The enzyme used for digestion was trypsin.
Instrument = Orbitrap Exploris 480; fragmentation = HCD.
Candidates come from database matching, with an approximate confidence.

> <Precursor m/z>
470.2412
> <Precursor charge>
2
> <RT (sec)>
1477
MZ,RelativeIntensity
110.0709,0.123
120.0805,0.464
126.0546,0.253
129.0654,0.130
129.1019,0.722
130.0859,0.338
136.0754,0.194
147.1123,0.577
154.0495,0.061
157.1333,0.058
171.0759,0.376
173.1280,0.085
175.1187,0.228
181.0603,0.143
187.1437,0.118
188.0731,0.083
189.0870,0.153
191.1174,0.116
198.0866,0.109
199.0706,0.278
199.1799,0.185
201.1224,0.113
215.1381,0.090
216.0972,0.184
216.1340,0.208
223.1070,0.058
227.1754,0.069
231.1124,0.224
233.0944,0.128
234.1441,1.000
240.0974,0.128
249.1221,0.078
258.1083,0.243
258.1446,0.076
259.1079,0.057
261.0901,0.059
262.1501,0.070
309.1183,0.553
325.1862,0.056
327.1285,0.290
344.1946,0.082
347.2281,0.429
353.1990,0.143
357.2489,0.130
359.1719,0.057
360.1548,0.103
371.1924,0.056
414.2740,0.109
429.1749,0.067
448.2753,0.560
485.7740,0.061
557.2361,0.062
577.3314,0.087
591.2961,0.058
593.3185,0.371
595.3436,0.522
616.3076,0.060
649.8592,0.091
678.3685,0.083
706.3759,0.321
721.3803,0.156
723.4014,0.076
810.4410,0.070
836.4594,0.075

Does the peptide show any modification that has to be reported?
The answer is no.

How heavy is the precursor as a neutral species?
With 1.00728 as the proton mass, (m/z − 1.00728) × 2 = 938.468 Da.

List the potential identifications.
ESQFTLSK
Est. probability: 0.99

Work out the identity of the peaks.
* 120.0805 = F immonium
* 129.1019 = y1-H2O
* 130.0859 = y1-NH3
* 147.1123 = y1
* 173.1280 = int(LS-CO)
* 187.1437 = int(TL-CO)
* 189.0870 = a2
* 198.0866 = int(SQ-H2O)
* 199.0706 = b2-H2O
* 201.1224 = int(LS)
* 215.1381 = int(TL)
* 216.0972 = int(SQ)
* 216.1340 = y2-H2O
* 231.1124 = int(FT-H2O)
* 234.1441 = y2
* 249.1221 = int(FT)
* 327.1285 = b3-H2O
* 347.2281 = y3
* 353.1990 = y6-H2O^2
* 448.2753 = y4
* 577.3314 = y5-H2O
* 595.3436 = y5
* 706.3759 = y6-NH3
* 723.4014 = y6
* 810.4410 = y7

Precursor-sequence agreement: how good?
Expected m/z 470.2427; deviation -3.3 ppm.